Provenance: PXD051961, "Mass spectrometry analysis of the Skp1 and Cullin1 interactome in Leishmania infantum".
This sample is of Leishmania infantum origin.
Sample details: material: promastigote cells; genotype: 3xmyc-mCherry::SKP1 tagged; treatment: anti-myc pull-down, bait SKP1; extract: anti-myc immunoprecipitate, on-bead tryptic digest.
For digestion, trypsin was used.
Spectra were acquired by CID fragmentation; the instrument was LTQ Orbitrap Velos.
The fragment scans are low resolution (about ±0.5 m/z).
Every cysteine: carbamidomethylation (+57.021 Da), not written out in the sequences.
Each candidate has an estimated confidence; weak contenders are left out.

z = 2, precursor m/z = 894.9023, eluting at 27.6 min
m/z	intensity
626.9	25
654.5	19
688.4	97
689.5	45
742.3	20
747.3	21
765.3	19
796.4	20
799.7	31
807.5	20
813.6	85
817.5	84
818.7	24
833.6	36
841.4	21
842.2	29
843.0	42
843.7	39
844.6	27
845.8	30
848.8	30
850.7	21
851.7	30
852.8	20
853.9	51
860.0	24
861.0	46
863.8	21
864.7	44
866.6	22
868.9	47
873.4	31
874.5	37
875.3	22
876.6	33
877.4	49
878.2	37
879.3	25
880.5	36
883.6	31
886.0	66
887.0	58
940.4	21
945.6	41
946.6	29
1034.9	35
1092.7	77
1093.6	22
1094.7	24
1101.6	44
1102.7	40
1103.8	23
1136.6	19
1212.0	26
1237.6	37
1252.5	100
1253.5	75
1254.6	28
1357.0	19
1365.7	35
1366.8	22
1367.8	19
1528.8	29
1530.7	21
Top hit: YPYICFQEPSAEER (confidence 0.99)
Modifications: only the fixed ones
Bonds covered: 8 of 13
Source protein: Hypothetical_protein_-_conserved (LINF_360036800, A0A6L0Y228)
Position in protein: 217-230
Organism: Leishmania infantum
Neutral mass: 1787.790 Da
Marked peaks:
626.9	25	y10^2
654.5	19	unassigned
688.4	97	y6
689.5	45	y6 M+1
742.3	20	unassigned
747.3	21	unassigned
765.3	19	unassigned
796.4	20	unassigned
799.7	31	unassigned
807.5	20	unassigned
813.6	85	y13^2
817.5	84	y7
818.7	24	y7 M+1
833.6	36	unassigned
841.4	21	unassigned
842.2	29	unassigned
843.0	42	unassigned
843.7	39	unassigned
844.6	27	unassigned
845.8	30	unassigned
848.8	30	unassigned
850.7	21	unassigned
851.7	30	unassigned
852.8	20	unassigned
853.9	51	unassigned
860.0	24	unassigned
861.0	46	unassigned
863.8	21	unassigned
864.7	44	unassigned
866.6	22	unassigned
868.9	47	unassigned
873.4	31	unassigned
874.5	37	unassigned
875.3	22	unassigned
876.6	33	unassigned
877.4	49	unassigned
878.2	37	unassigned
879.3	25	unassigned
880.5	36	unassigned
883.6	31	unassigned
886.0	66	parent-H2O^2
887.0	58	unassigned
940.4	21	unassigned
945.6	41	y8
946.6	29	y8 M+1
1034.9	35	unassigned
1092.7	77	y9
1093.6	22	y9 M+1
1094.7	24	unassigned
1101.6	44	b8
1102.7	40	unassigned
1103.8	23	unassigned
1136.6	19	unassigned
1212.0	26	unassigned
1237.6	37	unassigned
1252.5	100	y10
1253.5	75	y10 M+1
1254.6	28	unassigned
1357.0	19	unassigned
1365.7	35	y11
1366.8	22	y11 M+1
1367.8	19	unassigned
1528.8	29	y12
1530.7	21	unassigned